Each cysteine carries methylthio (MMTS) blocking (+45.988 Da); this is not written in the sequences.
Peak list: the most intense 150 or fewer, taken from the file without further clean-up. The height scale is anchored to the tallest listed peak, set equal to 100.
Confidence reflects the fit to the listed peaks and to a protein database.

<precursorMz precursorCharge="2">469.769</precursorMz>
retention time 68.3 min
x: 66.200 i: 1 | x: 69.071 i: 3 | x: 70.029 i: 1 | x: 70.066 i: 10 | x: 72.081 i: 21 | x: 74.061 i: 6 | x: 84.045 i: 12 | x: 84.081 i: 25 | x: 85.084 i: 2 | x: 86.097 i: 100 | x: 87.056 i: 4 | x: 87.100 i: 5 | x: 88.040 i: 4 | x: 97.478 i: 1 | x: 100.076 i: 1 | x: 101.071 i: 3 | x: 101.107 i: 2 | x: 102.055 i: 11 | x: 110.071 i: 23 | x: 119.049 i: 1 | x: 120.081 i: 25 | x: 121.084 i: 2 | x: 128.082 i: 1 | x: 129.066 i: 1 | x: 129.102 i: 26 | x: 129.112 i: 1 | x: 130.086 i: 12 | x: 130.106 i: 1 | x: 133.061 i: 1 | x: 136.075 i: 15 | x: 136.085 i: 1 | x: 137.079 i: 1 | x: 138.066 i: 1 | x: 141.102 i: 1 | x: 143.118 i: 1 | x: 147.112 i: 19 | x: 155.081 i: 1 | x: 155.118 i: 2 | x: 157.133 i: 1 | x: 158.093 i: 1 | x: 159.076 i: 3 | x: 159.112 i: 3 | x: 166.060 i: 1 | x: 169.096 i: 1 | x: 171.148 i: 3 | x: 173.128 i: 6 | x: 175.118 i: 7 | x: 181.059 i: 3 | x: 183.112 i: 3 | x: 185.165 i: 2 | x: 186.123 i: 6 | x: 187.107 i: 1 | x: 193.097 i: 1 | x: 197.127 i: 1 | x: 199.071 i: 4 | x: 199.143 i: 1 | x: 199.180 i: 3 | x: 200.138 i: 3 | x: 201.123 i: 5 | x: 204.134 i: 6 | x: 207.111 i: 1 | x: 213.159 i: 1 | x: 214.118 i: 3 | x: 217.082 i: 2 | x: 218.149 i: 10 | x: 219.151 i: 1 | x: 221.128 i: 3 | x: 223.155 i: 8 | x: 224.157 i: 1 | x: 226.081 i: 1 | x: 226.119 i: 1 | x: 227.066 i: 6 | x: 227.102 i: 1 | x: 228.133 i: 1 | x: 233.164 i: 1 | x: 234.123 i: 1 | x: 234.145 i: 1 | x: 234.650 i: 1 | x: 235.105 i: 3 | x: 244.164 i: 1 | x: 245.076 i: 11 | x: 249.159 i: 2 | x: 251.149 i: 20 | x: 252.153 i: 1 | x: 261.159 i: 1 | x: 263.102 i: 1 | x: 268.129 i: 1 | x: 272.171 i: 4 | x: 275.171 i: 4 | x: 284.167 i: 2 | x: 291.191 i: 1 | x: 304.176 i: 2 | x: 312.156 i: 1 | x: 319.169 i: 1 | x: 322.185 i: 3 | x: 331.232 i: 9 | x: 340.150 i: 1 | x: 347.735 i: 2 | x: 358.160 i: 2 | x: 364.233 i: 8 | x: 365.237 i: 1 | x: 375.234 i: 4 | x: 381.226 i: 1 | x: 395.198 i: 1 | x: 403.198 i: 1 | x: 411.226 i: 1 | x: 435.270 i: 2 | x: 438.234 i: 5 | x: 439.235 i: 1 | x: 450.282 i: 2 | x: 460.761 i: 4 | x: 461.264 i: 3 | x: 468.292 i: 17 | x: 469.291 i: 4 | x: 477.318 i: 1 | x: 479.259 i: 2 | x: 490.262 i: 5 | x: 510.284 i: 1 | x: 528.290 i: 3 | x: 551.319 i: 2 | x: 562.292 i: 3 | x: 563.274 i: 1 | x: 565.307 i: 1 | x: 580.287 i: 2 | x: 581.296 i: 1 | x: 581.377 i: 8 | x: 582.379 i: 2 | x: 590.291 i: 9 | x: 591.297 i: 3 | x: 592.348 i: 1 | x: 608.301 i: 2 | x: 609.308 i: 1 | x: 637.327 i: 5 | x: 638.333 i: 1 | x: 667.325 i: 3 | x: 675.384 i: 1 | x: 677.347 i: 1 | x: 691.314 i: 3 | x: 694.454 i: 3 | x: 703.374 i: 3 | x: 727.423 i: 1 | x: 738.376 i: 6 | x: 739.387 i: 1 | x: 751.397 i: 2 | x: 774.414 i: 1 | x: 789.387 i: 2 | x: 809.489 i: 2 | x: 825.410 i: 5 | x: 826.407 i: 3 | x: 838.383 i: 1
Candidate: EDLIHIAK (almost certain, 99%)
Modified residues: none
Calculated mass: 937.5233 Da
Backbone bonds with an ion: 7 of 7
Organism: Saccharomyces cerevisiae
Precursor neutral mass: 937.523 Da
Residues whose order the peaks leave open: none
Labelled peaks: {"86.097": "L/I immonium", "129.102": "y1-H2O", "84.081": "K-NH3 immonium", "110.071": "H immonium", "251.149": "int(IH)", "147.112": "y1", "84.045": "E-H2O immonium", "130.086": "y1-NH3", "102.055": "a1", "245.076": "b2", "218.149": "y2", "590.291": "b5-H2O", "331.232": "y3", "581.377": "y5", "223.155": "int(IH-CO)", "364.233": "int(LIH)", "227.066": "b2-H2O", "87.100": "L/I immonium 13C", "201.123": "y2-NH3", "460.761": "p-H2O^2", "88.040": "D immonium", "200.138": "y2-H2O", "694.454": "y6", "322.185": "int(HIA)", "703.374": "b6-H2O", "591.297": "b5-H2O 13C", "461.264": "p-H2O^2 13C", "347.735": "y6^2", "217.082": "a2", "358.160": "b3", "101.107": "K immonium", "435.270": "int(IHIA)", "608.301": "b5", "582.379": "y5 13C", "450.282": "y4-H2O", "479.259": "int(DLIH)", "809.489": "y7", "85.084": "K-NH3 immonium 13C", "234.650": "y4^2", "219.151": "y2 13C", "365.237": "int(LIH) 13C", "252.153": "int(IH) 13C", "340.150": "b3-H2O", "774.414": "b7-H2O", "130.106": "y1-H2O 13C", "291.191": "y5^2", "477.318": "int(LIHI)", "609.308": "b5 13C", "224.157": "int(IH-CO) 13C"}
Probably co-isolated: ISTFDVTR (2+, m/z 469.75): y1 175.118, y3 375.234, y4 490.262, y5 637.327, y6 738.376, y7 825.410

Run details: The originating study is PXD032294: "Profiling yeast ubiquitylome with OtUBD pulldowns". Species sampled: Saccharomyces cerevisiae. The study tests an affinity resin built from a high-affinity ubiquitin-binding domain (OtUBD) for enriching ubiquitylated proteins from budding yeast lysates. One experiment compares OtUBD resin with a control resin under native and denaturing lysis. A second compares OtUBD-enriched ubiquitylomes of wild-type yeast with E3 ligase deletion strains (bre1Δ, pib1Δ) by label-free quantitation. Sample details: material: whole cell lysate, affinity pulldown eluate; medium: YPD; time: mid-exponential phase. Protein digestion was performed with trypsin. Source instrument: Q Exactive.